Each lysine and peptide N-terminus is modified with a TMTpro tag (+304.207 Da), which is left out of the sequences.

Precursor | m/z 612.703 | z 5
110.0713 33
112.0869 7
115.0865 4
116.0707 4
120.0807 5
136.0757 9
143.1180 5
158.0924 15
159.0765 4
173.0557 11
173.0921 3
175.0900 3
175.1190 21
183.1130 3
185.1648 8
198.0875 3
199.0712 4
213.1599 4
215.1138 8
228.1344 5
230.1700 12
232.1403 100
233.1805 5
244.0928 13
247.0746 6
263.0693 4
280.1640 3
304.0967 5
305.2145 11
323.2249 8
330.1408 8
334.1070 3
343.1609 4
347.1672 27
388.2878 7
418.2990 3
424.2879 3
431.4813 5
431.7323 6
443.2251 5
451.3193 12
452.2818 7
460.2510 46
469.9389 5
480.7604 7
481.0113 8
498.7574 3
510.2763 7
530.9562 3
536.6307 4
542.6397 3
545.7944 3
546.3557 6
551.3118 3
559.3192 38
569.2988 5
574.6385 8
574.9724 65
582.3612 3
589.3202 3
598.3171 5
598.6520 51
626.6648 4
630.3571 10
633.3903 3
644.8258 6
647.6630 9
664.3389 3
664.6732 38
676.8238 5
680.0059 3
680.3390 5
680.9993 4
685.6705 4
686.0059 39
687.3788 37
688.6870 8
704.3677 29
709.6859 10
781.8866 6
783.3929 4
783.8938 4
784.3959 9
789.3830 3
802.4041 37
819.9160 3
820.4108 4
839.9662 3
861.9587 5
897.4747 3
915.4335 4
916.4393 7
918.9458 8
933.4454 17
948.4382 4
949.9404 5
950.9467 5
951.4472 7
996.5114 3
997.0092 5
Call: FHDKRDAEDAM(+15.99)DAMDGAVLDGR (prob. 99%)
Calculated monoisotopic mass: 3058.4734 Da
Share of listed intensity explained: 70%
Cleavages seen: 17 of 21
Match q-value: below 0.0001
Protein match: Serine/arginine-rich splicing factor 2 (SRSF2, Q01130)
Protein positions: 62-83
Assignments:
m/z 175.1190: y1
m/z 232.1403: y2
m/z 347.1672: y3
m/z 460.2510: y4
m/z 559.3192: y5
m/z 280.1640: y5^2
m/z 630.3571: y6
m/z 687.3788: y7
m/z 802.4041: y8
m/z 933.4454: y9
m/z 452.2818: b1
m/z 704.3677: b3
m/z 469.9389: b6^3
m/z 536.6307: b8^3
m/z 861.9587: b9^2
m/z 574.9724: b9^3
m/z 897.4747: b10^2
m/z 598.6520: b10^3
m/z 647.6630: b11^3
m/z 686.0059: b12^3
m/z 709.6859: b13^3
m/z 158.0924: y1-NH3
m/z 215.1138: y2-NH3
m/z 330.1408: y3-NH3
m/z 443.2251: y4-NH3
m/z 784.3959: y8-H2O
m/z 915.4335: y9-H2O
m/z 424.2879: a1
m/z 173.0557: internal DG
m/z 185.1648: internal VL-CO
m/z 213.1599: internal VL
m/z 228.1344: internal GAV
m/z 244.0928: internal DGA
m/z 247.0746: internal MD
m/z 263.0693: internal M(+15.99)D
m/z 304.0967: internal MDG
m/z 334.1070: internal DAM(+15.99)
m/z 343.1609: internal DGAV
m/z 110.0713: imm. H
m/z 112.0869: imm. R-NH3
m/z 120.0807: imm. F
m/z 305.2145: whole tag

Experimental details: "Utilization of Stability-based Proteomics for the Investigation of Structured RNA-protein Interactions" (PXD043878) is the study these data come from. The sample material stems from Homo sapiens. The peptides come from proteins digested with trypsin. Spectra from Orbitrap Exploris 480, fragmentation method HCD.